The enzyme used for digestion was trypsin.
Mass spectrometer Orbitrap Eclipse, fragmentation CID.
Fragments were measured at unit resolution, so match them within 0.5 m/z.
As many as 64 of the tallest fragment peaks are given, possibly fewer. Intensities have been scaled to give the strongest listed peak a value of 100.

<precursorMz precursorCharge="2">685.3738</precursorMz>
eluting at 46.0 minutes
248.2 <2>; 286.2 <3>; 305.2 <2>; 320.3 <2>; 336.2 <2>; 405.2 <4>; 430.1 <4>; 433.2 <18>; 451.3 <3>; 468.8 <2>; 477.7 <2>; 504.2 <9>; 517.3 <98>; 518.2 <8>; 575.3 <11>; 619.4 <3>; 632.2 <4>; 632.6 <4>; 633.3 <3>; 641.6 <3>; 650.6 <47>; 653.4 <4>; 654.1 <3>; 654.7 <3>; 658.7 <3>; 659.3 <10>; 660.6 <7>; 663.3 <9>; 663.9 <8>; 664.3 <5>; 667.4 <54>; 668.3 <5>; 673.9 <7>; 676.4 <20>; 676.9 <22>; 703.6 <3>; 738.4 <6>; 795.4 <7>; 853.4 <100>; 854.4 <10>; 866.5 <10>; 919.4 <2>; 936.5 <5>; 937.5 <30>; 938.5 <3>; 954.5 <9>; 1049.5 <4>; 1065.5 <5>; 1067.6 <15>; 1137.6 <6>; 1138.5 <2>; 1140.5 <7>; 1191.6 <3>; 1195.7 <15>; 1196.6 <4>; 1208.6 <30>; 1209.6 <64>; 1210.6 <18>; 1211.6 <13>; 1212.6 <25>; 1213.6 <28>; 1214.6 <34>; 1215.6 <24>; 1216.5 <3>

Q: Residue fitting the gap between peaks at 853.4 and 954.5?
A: It works out to 101.1, which fits threonine (T) (residue mass 101.0).

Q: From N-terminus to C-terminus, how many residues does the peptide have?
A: The peptide has 9 residues.

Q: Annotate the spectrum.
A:
y4 517.3
y6 +YD 795.4
y7 +A 866.5
y8 +A 937.5
b1 +(+304.21)-Q 433.2
b2 +A 504.2
b3 +A 575.3
b4 +Y 738.4
b5 +D 853.4
b6 +T 954.5
b7 +I 1067.6
b8 +Q 1195.7
y2-NH3 286.2
y8-H2O 919.4
b6-H2O 936.5
b7-H2O 1049.5
a1 405.2
p-H2O++ 676.4
y4 13C 518.2
b5 13C 854.4
y8 13C 938.5
b8 13C 1196.6

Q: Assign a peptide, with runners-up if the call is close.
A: (+304.21)-QAAYDTIQR
Reliability: 99%

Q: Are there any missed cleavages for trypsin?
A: None were missed.

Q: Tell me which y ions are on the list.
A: y4, y6, y7 and y8.

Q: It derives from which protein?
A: Nickel ABC transporter, periplasmic nickel-binding protein nikA2 (KY5_0784c, A0A291Q2H3), residues 470 to 478.

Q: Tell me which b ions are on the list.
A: b1, b2, b3, b4, b5, b6, b7 and b8.